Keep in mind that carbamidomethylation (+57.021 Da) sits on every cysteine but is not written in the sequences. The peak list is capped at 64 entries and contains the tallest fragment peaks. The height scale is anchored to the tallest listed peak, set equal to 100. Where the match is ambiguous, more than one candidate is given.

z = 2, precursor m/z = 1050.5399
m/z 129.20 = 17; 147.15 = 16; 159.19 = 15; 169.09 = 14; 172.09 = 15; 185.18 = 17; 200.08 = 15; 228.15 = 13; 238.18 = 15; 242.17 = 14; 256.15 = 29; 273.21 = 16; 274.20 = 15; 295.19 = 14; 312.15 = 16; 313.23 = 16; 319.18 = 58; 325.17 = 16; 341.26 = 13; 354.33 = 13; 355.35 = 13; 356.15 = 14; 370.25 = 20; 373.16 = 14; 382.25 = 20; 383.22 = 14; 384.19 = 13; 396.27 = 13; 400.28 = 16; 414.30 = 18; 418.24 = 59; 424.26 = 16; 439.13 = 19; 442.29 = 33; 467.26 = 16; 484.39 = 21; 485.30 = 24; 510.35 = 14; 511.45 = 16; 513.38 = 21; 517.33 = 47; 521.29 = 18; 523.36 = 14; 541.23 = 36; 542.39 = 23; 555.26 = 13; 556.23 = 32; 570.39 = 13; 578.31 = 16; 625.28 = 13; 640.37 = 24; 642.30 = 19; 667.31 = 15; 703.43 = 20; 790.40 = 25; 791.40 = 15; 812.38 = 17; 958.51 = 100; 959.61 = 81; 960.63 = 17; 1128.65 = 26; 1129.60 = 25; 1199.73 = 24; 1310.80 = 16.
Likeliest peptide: GNTTGAASIQAGLPASWVVGDK (confident)
Intensity explained: 43%; Backbone bonds with an ion: 11 of 21; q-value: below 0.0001; Protein: Beta-lactamase (blaCTX-M-15, A0A348AW30); Residues: 216-237; Organism: Escherichia coli
Assignments: 147.15 = y1 | 319.18 = y3 | 418.24 = y4 | 517.33 = y5 | 703.43 = y6 | 790.40 = y7 | 958.51 = y9 | 1128.65 = y11 | 1199.73 = y12 | 172.09 = b2 | 273.21 = b3 | 129.20 = y1-H2O | 400.28 = y4-H2O | 256.15 = b3-NH3 | 356.15 = b4-H2O | 485.30 = b6-NH3 | 555.26 = b7-H2O | 556.23 = b7-NH3 | 642.30 = b8-H2O | 159.19 = W immonium | 791.40 = y7 M+1

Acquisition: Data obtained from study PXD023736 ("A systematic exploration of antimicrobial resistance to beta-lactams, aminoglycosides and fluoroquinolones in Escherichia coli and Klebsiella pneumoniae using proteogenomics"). Sample from Escherichia coli. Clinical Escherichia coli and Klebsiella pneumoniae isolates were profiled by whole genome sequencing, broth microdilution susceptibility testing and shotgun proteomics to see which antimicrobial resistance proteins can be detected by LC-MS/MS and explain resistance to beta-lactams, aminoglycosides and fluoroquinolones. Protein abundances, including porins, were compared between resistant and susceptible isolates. Sample details: material: cell pellet; medium: Mueller-Hinton II broth; time: overnight culture. Digest: trypsin. Fragmentation by HCD; spectra measured on Orbitrap Fusion Lumos. Fragment m/z values are accurate only to about 0.5.